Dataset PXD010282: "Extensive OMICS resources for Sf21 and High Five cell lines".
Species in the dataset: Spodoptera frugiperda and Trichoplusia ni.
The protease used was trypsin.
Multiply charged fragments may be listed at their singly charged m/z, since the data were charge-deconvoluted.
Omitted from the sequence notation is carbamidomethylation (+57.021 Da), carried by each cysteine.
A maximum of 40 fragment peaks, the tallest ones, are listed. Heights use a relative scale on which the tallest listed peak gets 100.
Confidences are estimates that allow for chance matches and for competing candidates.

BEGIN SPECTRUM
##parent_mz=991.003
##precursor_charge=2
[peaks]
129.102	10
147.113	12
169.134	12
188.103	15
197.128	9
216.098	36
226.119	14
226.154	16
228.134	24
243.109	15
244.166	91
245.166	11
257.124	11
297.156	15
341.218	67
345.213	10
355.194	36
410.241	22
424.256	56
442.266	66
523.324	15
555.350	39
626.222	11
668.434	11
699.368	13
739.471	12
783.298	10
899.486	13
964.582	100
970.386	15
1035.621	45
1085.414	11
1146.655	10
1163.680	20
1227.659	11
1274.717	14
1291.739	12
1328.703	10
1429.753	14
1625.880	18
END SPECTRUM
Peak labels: 129.102 y1-H2O | 147.113 y1 | 188.103 a2 | 216.098 b2 | 226.119 internal-PQ | 226.154 y2-H2O | 244.166 y2 | 257.124 internal-QQ | 297.156 internal-QAP | 345.213 y3 | 410.241 internal-PQAL | 424.256 y4-H2O | 442.266 y4 | 523.324 internal-PQALL | 555.350 y5 | 668.434 y6 | 739.471 y7 | 964.582 y9 | 1035.621 y10 | 1146.655 y11-NH3 | 1163.680 y11 | 1274.717 y12-NH3 | 1291.739 y12
Ranking:
1. NTSDSGQQQAPQALLPTPK - 99%
PTMs: none | Formula: C83H137N25O31 | Calculated monoisotopic mass: 1979.9912 Da | Intensity explained: 68% | Backbone bonds with an ion: 12 of 18 | Neutral mass: 1979.991 Da